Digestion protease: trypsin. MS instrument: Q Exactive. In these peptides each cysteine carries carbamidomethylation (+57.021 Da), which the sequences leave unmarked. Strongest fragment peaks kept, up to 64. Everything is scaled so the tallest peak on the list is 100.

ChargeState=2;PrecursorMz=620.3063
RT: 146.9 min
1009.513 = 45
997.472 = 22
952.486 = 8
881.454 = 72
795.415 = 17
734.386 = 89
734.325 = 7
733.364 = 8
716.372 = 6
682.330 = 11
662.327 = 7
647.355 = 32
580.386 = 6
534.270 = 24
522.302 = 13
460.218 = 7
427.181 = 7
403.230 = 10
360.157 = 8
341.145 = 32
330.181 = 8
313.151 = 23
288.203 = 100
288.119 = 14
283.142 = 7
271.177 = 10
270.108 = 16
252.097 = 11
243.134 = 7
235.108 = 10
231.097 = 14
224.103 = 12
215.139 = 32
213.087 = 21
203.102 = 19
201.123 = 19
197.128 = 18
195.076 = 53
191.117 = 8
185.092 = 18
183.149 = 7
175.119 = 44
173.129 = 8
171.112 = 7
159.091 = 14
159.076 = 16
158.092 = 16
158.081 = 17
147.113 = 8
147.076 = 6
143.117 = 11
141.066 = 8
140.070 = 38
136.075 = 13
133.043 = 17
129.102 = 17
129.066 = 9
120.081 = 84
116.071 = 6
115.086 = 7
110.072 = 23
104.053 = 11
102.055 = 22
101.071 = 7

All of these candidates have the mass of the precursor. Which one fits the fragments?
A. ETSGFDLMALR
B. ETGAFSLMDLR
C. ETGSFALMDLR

ETGAFSLMDLR, candidate B.

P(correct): 99%
Fragment assignments: 101.071 = GA-CO internal, 102.055 = a1, 104.053 = immonium M, 120.081 = immonium F, 129.066 = GA internal, 141.066 = TG-H2O internal, 158.092 = y1-NH3, 159.076 = TG internal, 173.129 = SL-CO internal, 175.119 = y1, 201.123 = SL internal, 203.102 = a2, 213.087 = b2-H2O, 231.097 = b2, 235.108 = FS internal, 270.108 = b3-H2O, 271.177 = y2-NH3, 288.119 = b3, 288.203 = y2, 341.145 = b4-H2O, 360.157 = LMD internal, 403.230 = y3, 534.270 = y4, 647.355 = y5, 716.372 = y6-H2O, 734.386 = y6, 881.454 = y7, 952.486 = y8, 1009.513 = y9